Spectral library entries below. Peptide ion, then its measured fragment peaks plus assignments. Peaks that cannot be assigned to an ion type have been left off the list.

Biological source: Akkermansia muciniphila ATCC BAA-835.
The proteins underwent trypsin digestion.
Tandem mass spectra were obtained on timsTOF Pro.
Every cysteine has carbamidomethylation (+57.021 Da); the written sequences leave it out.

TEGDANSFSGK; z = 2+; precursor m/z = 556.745
(203.104 | 4) <a2>
(231.097 | 5) <b2>
(291.168 | 5) <y3>
(403.149 | 4) <b4>
(413.186 | 2) <y8^2>
(438.230 | 5) <y4>
(456.166 | 3) <b5-18>
(497.207 | 6) <y10-18^2>
(506.222 | 4) <y10^2>
(507.253 | 3) <y5-18>
(525.261 | 18) <y5>
(639.306 | 19) <y6>
(675.253 | 3) <b7>
(710.344 | 32) <y7>
(825.369 | 17) <y8>
(864.373 | 5) <y9-18>
(882.392 | 100) <y9>
(993.412 | 7) <y10-18>
(1011.432 | 7) <y10>
Reliability: high

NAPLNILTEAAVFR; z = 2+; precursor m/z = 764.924
(211.144 | 2) <int PL>
(265.131 | 1) <b3-18>
(283.144 | 8) <b3>
(322.190 | 1) <y2>
(438.269 | 2) <int PLNI>
(492.286 | 3) <y4>
(493.238 | 3) <b5-17>
(510.263 | 1) <b5>
(563.329 | 6) <y5>
(606.322 | 3) <b6-17>
(623.351 | 6) <b6>
(663.374 | 3) <y12-18^2>
(663.877 | 4) <y12-17^2>
(692.368 | 8) <y6>
(719.405 | 2) <b7-17>
(736.423 | 2) <b7>
(755.912 | 1) <p-18^2>
(793.416 | 19) <y7>
(906.499 | 21) <y8>
(1019.598 | 5) <y9>
(1343.763 | 100) <y12>
(1414.799 | 10) <y13>
(1528.842 | 23) <p>
Reliability: high

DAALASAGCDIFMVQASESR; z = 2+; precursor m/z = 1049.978
(371.190 | 60) <b4>
(442.227 | 28) <b5>
(478.227 | 28) <y4>
(511.250 | 13) <b6-18>
(549.255 | 38) <y5>
(582.294 | 24) <b7-18>
(600.294 | 57) <b7>
(657.313 | 25) <b8>
(677.320 | 100) <y6>
(776.382 | 31) <y7>
(820.867 | 17) <y15-17^2>
(907.419 | 26) <y8>
(921.411 | 17) <y17^2>
(932.370 | 29) <b10>
(956.943 | 11) <y18^2>
(1027.459 | 9) <b11-18>
(1041.477 | 14) <p-17^2>
(1054.496 | 16) <y9>
(1174.505 | 19) <b12-18>
(1192.530 | 20) <b12>
(1422.663 | 11) <b14>
(1657.736 | 37) <y15>
Reliability: high

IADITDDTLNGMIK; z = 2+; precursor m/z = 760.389
(229.119 | 2) <int DI>
(260.197 | 3) <y2>
(300.155 | 61) <b3>
(330.165 | 3) <int DIT>
(332.108 | 2) <int TDD>
(385.245 | 34) <a4>
(401.203 | 8) <int ADIT>
(413.239 | 21) <b4>
(445.191 | 2) <int DITD>
(448.256 | 9) <y4>
(486.290 | 3) <a5>
(496.276 | 7) <b5-18>
(514.285 | 16) <b5>
(545.264 | 2) <y10-18^2>
(562.300 | 16) <y5>
(629.311 | 7) <b6>
(675.383 | 12) <y6>
(744.339 | 5) <b7>
(776.430 | 16) <y7>
(827.376 | 4) <b8-18>
(845.385 | 5) <b8>
(891.458 | 18) <y8>
(940.457 | 2) <b9-18>
(958.466 | 2) <b9>
(989.467 | 2) <y9-17>
(1006.485 | 43) <y9>
(1072.508 | 2) <b10>
(1089.520 | 5) <y10-18>
(1107.532 | 75) <y10>
(1202.603 | 2) <y11-18>
(1220.615 | 17) <y11>
(1317.630 | 7) <y12-18>
(1335.647 | 19) <y12>
(1373.649 | 1) <b13>
(1388.669 | 6) <y13-18>
(1406.683 | 11) <y13>
(1519.764 | 100) <p>
Reliability: high